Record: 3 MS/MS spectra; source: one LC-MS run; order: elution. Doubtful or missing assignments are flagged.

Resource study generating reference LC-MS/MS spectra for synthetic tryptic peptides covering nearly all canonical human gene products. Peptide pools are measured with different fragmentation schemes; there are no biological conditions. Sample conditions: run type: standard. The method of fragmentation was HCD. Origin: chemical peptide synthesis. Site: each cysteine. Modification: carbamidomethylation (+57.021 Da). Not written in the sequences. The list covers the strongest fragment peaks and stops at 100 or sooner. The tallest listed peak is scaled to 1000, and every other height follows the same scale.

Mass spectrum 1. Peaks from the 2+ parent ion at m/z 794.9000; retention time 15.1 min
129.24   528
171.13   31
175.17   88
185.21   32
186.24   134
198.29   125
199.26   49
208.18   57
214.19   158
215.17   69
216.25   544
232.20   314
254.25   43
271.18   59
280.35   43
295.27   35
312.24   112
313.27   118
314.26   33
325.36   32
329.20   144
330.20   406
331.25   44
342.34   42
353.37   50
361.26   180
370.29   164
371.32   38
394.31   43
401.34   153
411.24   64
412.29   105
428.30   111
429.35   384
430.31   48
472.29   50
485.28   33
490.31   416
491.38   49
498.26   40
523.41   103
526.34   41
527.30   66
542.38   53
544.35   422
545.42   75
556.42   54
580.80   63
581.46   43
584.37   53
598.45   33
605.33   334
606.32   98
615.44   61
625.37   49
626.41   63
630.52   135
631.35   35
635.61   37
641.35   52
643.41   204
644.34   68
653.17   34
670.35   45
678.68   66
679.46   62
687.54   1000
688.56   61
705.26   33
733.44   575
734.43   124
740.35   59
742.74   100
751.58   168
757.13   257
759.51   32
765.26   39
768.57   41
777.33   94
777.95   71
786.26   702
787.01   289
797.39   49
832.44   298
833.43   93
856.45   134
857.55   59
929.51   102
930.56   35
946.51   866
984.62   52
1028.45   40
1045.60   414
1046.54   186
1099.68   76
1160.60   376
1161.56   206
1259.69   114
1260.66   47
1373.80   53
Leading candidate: SKNVDVNVKDEEGR
Chance of being right: 0.60
Close rivals: none
Annotated peaks: 856.45: b8, 411.24: b4-H2O, 740.35: b7-NH3

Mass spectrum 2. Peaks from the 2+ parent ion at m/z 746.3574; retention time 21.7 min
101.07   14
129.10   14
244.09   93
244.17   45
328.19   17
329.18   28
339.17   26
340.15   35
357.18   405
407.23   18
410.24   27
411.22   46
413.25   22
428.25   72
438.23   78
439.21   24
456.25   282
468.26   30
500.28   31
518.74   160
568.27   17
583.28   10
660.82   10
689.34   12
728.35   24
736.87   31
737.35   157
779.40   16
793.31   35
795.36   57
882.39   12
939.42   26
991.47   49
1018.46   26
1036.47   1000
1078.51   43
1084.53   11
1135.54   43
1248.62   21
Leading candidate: QDLVPGSPDDSHPK
Chance of being right: 0.99
Close rivals: none
Annotated peaks: 244.17: y2, 468.26: y4, 583.28: y5, 795.36: y7, 882.39: y8, 939.42: y9, 1036.47: y10, 518.74: y10 2+, 1135.54: y11, 568.27: y11 2+, 1248.62: y12, 244.09: b2, 357.18: b3, 456.25: b4, 129.10: y1-H2O, 1018.46: y10-H2O, 339.17: b3-H2O, 340.15: b3-NH3, 438.23: b4-H2O, 439.21: b4-NH3, 101.07: a1, 329.18: a3, 428.25: a4, 737.35: precursor-H2O 2+, 328.19: internal-DLV

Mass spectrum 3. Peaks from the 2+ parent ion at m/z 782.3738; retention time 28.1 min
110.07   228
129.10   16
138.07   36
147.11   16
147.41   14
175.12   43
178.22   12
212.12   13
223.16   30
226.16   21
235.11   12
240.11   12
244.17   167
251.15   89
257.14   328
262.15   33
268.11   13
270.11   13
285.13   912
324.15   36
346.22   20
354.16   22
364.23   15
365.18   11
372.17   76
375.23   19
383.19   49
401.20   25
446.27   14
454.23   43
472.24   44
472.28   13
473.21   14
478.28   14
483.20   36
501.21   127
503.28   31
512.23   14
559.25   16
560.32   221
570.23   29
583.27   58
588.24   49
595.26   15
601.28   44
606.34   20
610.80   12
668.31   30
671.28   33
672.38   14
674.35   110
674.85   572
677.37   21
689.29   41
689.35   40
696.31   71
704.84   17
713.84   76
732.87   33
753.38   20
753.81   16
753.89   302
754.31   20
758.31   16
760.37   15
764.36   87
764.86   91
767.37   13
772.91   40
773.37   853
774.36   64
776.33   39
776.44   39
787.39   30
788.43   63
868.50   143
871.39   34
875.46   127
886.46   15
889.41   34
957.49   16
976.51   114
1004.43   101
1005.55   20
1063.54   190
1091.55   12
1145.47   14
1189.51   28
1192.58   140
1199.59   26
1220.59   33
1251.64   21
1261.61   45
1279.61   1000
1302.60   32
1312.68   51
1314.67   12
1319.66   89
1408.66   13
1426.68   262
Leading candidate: HFSESTSIDNALSR
Chance of being right: 0.99
Close rivals: none
Annotated peaks: 175.12: y1, 262.15: y2, 375.23: y3, 446.27: y4, 560.32: y5, 788.43: y7, 875.46: y8, 976.51: y9, 1063.54: y10, 1192.58: y11, 1279.61: y12, 1426.68: y13, 713.84: y13 2+, 285.13: b2, 372.17: b3, 501.21: b4, 588.24: b5, 689.29: b6, 776.33: b7, 889.41: b8, 1004.43: b9, 1189.51: b11, 595.26: b11 2+, 1302.60: b12, 1261.61: y12-H2O, 1408.66: y13-H2O, 704.84: y13-H2O 2+, 354.16: b3-H2O, 483.20: b4-H2O, 570.23: b5-H2O, 671.28: b6-H2O, 758.31: b7-H2O, 871.39: b8-H2O, 257.14: a2, 473.21: a4, 773.37: precursor-H2O 2+, 235.11: internal-FS, 110.07: imm(H)